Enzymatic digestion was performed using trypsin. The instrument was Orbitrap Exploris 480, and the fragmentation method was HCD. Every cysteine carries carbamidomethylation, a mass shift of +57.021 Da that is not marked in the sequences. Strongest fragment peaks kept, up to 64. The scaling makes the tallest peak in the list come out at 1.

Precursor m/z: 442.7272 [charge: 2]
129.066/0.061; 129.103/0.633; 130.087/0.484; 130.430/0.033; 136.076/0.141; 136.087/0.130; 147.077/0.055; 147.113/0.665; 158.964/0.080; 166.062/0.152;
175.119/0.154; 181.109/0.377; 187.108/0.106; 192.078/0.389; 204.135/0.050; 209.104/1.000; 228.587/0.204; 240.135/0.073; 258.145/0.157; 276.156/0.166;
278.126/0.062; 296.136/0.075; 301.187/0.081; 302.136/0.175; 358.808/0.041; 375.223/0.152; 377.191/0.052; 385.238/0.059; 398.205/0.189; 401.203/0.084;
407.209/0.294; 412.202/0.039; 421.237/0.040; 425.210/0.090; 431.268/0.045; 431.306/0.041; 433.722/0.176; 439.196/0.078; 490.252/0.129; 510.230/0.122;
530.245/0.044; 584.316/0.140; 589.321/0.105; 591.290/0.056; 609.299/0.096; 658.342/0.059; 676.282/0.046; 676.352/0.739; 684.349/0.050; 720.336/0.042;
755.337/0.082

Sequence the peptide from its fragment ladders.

Precursor at m/z 442.7272 and 2+, hence neutral mass 883.440 Da.

y series from the C-terminal end, starting value H2O + H+ (19.018):
y1 147.113: +128.095 = K
y2 276.156: +129.043 = E
y3 375.223: +99.067 = V
y4 490.252: +115.029 = D
y5 589.321: +99.069 = V
y6 676.352: +87.031 = S
End of the y ladder to MH+: 208.10 = a gap that fits A + H (order open)

b fragments, read from the N-terminus, starting with one proton (1.007):
b2 209.104: +208.097 = a gap that fits A + H (order open)
b3 296.136: +87.032 = S
b5 510.230: +214.094 = a gap that fits D + V (order open)
b6 609.299: +99.069 = V
MH+ - H2O - last b ion: 257.14 = a gap that fits E + K, or R + T (order open)

What the steps support is (208.097 Da)SVDVEK; they leave the rest open.

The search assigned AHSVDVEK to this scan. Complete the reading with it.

Gap 208.097 -> AH (208.096)
Whole peptide: calculated 883.440 Da, measured 883.440.

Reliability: 0.99
Fragment annotation: 209.104 b2 | 676.352 y6 | 147.113 y1 | 129.103 y1-H2O | 130.087 y1-NH3 | 181.109 a2 | 407.209 y7++ | 398.205 y7-H2O++ | 433.722 parent-H2O++ | 302.136 int SVD | 276.156 y2 | 258.145 y2-H2O | 375.223 y3 | 490.252 y4 | 510.230 b5 | 187.108 int SV | 589.321 y5 | 609.299 b6 | 401.203 int SVDV | 439.196 int HSVD | 296.136 b3 | 278.126 b3-H2O | 658.342 y6-H2O | 591.290 b6-H2O | 377.191 b4-H2O | 720.336 b7-H2O